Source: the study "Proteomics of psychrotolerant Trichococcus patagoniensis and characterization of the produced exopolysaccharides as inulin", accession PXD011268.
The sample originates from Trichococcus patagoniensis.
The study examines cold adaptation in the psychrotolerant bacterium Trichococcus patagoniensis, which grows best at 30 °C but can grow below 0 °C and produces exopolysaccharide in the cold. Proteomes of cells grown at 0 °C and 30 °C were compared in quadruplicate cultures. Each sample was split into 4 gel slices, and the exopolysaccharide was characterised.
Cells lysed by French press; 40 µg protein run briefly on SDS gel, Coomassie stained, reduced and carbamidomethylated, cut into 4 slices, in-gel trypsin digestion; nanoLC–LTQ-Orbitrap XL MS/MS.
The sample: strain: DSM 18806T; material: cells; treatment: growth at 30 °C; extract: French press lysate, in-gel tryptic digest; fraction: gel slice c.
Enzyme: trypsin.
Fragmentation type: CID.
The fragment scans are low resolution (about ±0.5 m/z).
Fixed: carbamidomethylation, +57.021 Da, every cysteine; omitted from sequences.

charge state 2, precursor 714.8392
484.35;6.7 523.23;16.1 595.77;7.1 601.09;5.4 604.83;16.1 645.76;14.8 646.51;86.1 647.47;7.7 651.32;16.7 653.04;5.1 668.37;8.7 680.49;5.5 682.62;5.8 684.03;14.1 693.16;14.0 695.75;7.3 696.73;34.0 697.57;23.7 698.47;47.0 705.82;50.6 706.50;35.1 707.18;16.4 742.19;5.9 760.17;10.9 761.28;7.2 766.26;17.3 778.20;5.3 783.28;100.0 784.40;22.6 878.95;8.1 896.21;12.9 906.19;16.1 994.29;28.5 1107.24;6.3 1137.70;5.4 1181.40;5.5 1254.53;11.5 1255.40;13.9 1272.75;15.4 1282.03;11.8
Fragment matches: 523.23 is y4, 651.32 is y5 +Q, 994.29 is y8 +DDL, 604.83 is y10^2 +TL, 778.20 is b7, 906.19 is b8 +Q, 1181.40 is b10 +QM[Oxidation], 595.77 is y10-H2O^2, 760.17 is b7-H2O, 1254.53 is a11, 705.82 is prec-H2O^2
Top hit: GYTLDDLQQM[Oxidation]TK - near certain
PTMs: oxidation on M10
Elemental formula: C60H97N15O23S
Precursor mass error: +2.5 ppm
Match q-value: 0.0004
Organism: Trichococcus patagoniensis
Observed mass: 1427.664 Da
Order taken from the database: G1-Y2, T3-L4, D5-L7, Q9-M10, T11-K12